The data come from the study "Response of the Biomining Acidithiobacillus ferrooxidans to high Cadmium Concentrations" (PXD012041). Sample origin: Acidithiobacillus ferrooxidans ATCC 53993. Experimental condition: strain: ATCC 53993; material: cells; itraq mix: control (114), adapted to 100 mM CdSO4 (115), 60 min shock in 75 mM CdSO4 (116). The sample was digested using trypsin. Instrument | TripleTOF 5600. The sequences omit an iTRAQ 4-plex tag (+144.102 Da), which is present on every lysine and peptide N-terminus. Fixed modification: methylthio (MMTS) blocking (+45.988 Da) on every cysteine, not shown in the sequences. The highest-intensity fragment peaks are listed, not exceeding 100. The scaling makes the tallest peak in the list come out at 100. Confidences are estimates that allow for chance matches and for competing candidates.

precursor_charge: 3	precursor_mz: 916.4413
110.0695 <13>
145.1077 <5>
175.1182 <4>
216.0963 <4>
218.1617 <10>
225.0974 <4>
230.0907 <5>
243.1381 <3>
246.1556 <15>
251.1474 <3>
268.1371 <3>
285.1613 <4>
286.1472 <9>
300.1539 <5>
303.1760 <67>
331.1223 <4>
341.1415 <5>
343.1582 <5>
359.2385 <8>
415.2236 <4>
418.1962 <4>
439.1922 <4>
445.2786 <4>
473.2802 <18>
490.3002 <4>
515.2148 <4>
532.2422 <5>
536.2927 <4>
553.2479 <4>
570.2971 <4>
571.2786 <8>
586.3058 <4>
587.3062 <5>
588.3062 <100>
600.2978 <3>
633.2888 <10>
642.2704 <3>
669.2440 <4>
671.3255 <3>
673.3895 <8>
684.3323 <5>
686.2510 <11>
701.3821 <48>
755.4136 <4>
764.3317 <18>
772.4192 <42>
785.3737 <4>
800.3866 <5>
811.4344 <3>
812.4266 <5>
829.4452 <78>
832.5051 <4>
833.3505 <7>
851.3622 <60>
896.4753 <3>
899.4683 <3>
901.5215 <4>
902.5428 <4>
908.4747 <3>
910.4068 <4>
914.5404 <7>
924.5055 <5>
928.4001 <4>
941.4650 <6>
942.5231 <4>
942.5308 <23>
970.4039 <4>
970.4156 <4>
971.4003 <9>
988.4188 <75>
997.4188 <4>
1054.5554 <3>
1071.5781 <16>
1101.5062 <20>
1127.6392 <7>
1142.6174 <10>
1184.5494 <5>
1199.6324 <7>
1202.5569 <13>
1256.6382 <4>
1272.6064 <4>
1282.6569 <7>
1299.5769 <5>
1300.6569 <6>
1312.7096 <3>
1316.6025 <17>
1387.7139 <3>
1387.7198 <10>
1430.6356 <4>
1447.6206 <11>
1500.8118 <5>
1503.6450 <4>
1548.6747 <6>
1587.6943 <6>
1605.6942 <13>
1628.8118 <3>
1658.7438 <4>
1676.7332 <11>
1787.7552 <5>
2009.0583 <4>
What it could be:
#1 TLNDLAGIEAGTMNTIHSMTNDQR [very high]
Modifications: only the fixed ones
Error: -4.2 ppm
Matched intensity: 81%
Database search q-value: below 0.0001
Residues whose order the peaks leave open: none
Peak labels: 110.0695 is immonium H; 145.1077 is whole tag; 175.1182 is y1+; 216.0963 is int. NT; 218.1617 is a1+; 225.0974 is int. HS; 246.1556 is b1+; 251.1474 is int. IH; 286.1472 is y2-NH3+; 300.1539 is int. DLA; 303.1760 is y2+; 331.1223 is int. TND; 343.1582 is int. LND; 359.2385 is b2+; 418.1962 is y3+; 445.2786 is a3+; 473.2802 is b3+; 515.2148 is y4-NH3+; 532.2422 is y4+; 570.2971 is b4-H2O+; 571.2786 is b4-NH3+; 588.3062 is b4+; 633.2888 is y5+; 701.3821 is b5+; 764.3317 is y6+; 772.4192 is b6+; 811.4344 is b7-H2O+; 812.4266 is b7-NH3+; 829.4452 is b7+; 833.3505 is y7-H2O+; 851.3622 is y7+; 914.5404 is a8+; 924.5055 is b8-H2O+; 942.5308 is b8+; 970.4156 is y8-H2O+; 971.4003 is y8-NH3+; 988.4188 is y8+; 1054.5554 is b9-NH3+; 1071.5781 is b9+; 1101.5062 is y9+; 1142.6174 is b10+; 1184.5494 is y10-H2O+; 1199.6324 is b11+; 1202.5569 is y10+; 1282.6569 is b12-H2O+; 1299.5769 is y11-NH3+; 1300.6569 is b12+; 1316.6025 is y11+; 1447.6206 is y12+; 1548.6747 is y13+; 1587.6943 is y14-H2O+; 1605.6942 is y14+; 1628.8118 is b15-H2O+; 1658.7438 is y15-H2O+; 1676.7332 is y15+; 1787.7552 is y16-H2O+